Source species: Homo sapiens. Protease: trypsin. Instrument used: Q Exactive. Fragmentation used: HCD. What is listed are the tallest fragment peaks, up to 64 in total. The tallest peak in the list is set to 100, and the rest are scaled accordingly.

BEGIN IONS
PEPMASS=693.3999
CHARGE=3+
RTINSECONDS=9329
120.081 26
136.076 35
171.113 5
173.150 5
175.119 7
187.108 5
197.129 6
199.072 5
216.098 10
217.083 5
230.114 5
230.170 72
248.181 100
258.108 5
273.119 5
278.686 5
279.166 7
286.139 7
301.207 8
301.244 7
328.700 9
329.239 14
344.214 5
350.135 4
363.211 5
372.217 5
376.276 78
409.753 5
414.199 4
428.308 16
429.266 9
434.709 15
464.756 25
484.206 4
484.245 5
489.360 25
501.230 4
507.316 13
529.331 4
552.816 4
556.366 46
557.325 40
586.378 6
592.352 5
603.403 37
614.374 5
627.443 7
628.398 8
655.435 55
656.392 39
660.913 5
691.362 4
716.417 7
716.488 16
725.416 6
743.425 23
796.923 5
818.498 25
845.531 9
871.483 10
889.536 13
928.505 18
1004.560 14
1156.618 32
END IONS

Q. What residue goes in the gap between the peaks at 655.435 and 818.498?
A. Spacing 163.063 -> tyrosine (Y), residue mass 163.063.

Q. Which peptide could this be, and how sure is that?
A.
1. [TMT6plex]-VVQVYADTQEINLK[TMT6plex] (prob. 99%)

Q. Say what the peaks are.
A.
mz,ion
376.276,y1
230.170,intact tag
655.435,b4
556.366,b3
603.403,y3
136.076,imm Y
818.498,b5
489.360,y2
716.488,y4
428.308,b2
329.239,b1
1004.560,b7
889.536,b6
845.531,y5
627.443,a4
301.244,a1
586.378,y3-NH3
350.135,int(YAD)

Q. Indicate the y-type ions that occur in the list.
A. y1, y2, y3, y4 and y5.